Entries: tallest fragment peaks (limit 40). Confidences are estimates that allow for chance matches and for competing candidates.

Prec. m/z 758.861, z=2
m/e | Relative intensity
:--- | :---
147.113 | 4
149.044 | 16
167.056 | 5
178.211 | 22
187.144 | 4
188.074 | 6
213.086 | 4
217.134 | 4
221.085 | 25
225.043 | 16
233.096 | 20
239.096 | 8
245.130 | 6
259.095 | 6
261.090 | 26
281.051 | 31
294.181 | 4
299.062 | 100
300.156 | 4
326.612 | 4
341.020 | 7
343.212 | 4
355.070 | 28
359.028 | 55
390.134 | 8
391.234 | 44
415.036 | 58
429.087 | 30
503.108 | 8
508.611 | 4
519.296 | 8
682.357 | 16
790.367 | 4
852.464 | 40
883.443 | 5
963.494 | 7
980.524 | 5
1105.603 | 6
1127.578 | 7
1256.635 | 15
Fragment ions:
y1: 147.113
y2: 294.181
y3: 391.234
y5: 519.296
y6: 682.357
y8: 852.464
y9: 980.524
y10: 1127.578
y11: 1256.635
b2: 261.090
b3: 390.134
y9-NH3: 963.494
a2: 233.096
Peptide candidates: {"MEEFQGLYGAPFK": "confident"}
Modified residues: none; Monoisotopic mass: 1515.7068 Da; Explained intensity: 30%; Bond coverage: 9 of 12; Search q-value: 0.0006; Source protein: Trifunctional enzyme subunit alpha, mitochondrial (LOC113493488, A0A7E5VG73); Species: Trichoplusia ni; Observed mass: 1515.707 Da; Order not shown by the fragments: M1-E2, G6-L7, G9-A10

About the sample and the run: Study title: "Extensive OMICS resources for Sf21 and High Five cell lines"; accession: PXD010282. Species listed for the study: Spodoptera frugiperda and Trichoplusia ni. The sample: strain: High Five; material: cells; extract: tryptic peptides, high pH reversed-phase prefractionated; method: MaxQuant Andromeda peak list, HCD FTMS. Peptides were generated by digestion with trypsin. Fragment peaks have been charge-reduced to 1+ wherever their charge could be determined.